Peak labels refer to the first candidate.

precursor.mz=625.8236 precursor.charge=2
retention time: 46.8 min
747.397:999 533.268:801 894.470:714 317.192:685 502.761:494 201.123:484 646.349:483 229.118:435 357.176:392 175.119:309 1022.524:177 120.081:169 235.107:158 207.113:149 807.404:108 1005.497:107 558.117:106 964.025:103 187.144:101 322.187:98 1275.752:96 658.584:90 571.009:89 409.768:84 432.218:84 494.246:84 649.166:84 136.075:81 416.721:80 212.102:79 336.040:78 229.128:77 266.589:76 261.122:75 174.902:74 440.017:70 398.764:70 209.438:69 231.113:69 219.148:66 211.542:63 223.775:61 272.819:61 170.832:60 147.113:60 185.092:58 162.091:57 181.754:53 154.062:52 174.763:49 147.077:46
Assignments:
y1: 175.119
y3: 317.192
y4: 432.218
y5: 533.268
y6: 646.349
y7: 747.397
y8: 894.470
y9: 1022.524
b2: 229.118
b3: 357.176
y2-NH3: 229.128
y9-H2O++: 502.761
a2: 201.123
immonium F: 120.081
First choice: VEQFTITDAAR
Conf.: 0.99
Competing matches: none
Modified residues: none; Calculated monoisotopic mass: 1249.6303 Da; Bond coverage: 8 of 10; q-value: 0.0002; Protein match: DNA topoisomerase 1 (topA, A0A2K8UBW7); Position in protein: 218-228; Measured neutral mass: 1249.633 Da

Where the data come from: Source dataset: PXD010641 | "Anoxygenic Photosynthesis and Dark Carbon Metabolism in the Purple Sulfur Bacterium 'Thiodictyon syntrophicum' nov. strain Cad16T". The sample was obtained from Candidatus Thiodictyon syntrophicum str. Cad16. Recorded for this sample: strain: Cad16T; genome: GCA_002813775.1; material: cells from in situ dialysis bag culture; medium: autotrophic Pfennig's medium II; setting: Lake Cadagno chemocline, in situ. The proteins underwent trypsin digestion. Mass spectrometer Q Exactive, fragmentation HCD.